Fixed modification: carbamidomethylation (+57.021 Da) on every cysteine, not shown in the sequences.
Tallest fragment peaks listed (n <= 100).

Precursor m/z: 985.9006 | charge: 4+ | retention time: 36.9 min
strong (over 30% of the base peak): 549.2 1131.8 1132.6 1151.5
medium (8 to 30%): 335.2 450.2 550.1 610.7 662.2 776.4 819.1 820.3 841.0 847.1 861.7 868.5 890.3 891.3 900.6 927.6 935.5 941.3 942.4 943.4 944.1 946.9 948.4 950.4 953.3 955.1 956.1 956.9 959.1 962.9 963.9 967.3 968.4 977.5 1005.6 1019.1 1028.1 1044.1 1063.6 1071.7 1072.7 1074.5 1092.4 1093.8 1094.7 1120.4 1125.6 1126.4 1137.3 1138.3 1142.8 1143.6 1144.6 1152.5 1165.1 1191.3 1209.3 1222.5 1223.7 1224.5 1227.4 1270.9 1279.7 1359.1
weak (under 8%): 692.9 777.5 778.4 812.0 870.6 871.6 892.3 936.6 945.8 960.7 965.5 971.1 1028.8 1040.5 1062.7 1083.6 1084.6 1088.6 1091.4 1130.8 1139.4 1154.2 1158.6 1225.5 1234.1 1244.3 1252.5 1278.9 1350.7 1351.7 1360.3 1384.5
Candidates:
- EYVCPGPHSEAPACNANSLSCPSACSCSNNIVDCR (prob. 0.99)
PTMs: only the fixed ones; Matched intensity: 28%; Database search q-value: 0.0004; Protein: Slit homolog 3 protein (Slit3, Q9WVB4); Protein positions: 260-294; Precursor neutral mass: 3939.573 Da; Residues whose order the peaks leave open: E1-A11, P12-N17, S18-L19, P22-A24, C34-R35
Identified fragments: 1151.5 = b21(2+), 549.2 = y4, 450.2 = y3, 1028.1 = b19(2+), 335.2 = y2, 1071.7 = b20(2+), 977.5 = y8, 900.6 = y15(2+), 1019.1 = b19-18(2+), 776.4 = y6, 662.2 = y5, 550.1 = y4 isotope, 1224.5 = y10, 1359.1 = b25(2+), 1044.1 = y18(2+), 890.3 = y7, 1227.4 = b11, 944.1 = y16(2+), 1137.3 = y9, 1120.4 = y9-17, 692.9 = y11(2+), 1225.5 = y10 isotope, 1384.5 = y11, 777.5 = y6 isotope

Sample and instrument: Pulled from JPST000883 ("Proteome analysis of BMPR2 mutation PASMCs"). The sample derives from Mus musculus. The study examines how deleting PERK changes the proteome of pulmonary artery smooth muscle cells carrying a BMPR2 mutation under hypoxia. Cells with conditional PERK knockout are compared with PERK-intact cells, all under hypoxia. Experimental condition: material: pulmonary artery smooth muscle cells; genotype: BMPR2 mutant, PERK conditional knockout; treatment: hypoxia. The protease used was trypsin. Instrument | Orbitrap Fusion ETD. Low-resolution MS/MS; allow 0.5 m/z on fragment masses.